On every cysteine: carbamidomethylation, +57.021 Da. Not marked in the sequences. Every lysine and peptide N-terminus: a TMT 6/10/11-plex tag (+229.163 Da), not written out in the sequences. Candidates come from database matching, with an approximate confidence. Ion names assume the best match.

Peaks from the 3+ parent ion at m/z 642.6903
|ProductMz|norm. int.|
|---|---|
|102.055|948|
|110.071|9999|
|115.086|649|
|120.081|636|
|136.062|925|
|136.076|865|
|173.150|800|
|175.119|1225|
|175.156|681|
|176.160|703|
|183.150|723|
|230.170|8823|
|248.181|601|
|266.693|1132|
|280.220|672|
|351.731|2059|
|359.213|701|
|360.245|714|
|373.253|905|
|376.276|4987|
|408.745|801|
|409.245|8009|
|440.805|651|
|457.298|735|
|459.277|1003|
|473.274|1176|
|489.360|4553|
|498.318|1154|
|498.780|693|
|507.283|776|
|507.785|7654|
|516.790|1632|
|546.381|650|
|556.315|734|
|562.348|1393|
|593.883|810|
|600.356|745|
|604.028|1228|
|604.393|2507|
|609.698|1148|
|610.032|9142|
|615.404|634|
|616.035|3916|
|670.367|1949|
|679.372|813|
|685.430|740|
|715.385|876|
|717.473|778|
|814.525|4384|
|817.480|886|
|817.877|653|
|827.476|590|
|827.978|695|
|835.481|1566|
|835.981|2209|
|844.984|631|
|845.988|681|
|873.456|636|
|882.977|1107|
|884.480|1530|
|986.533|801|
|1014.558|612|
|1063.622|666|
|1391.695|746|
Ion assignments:
prec-H3PO4^3: 610.03
intact tag: 230.17
b3^2: 409.25
b5-H3PO4^2: 507.79
y1: 376.28
y2: 489.36
y5: 814.53
y3: 604.39
b2^2: 351.73
b8-H3PO4^2: 670.37
b4^2: 473.27
b3: 817.48
y4: 717.47
b2-NH3: 685.43
b6-H3PO4^2: 556.32
b5-H3PO4: 1014.56
Match: KDDQS[Phospho]PLDIK
Match confidence: firm
Modified residues: phosphorylation on S5 | Precursor mass error: +0.6 ppm | Explained intensity: 52% | Bonds covered: 8 of 9 | Source protein: Microtubule-associated protein 2 (Map2, P15146) | Residues: 1047-1056 | Organism: Rattus norvegicus | Residues the ladder does not order: K1-D2

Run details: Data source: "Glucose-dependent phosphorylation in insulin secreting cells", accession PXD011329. Taxonomy: Rattus norvegicus. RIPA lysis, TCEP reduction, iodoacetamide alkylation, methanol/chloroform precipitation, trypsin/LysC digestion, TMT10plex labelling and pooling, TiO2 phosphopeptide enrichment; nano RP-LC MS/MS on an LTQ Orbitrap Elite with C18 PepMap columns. The sample: strain: INS-1E; material: cell lysate; medium: Krebs-Ringer bicarbonate HEPES buffer; extract: TiO2 phosphopeptide-enriched; multiplexed conditions: high glucose 16.7 mM and low glucose 2.5 mM at 5, 30 and 60 min. The peptides come from proteins digested with trypsin. What were the spectra measured on? LTQ Orbitrap Elite.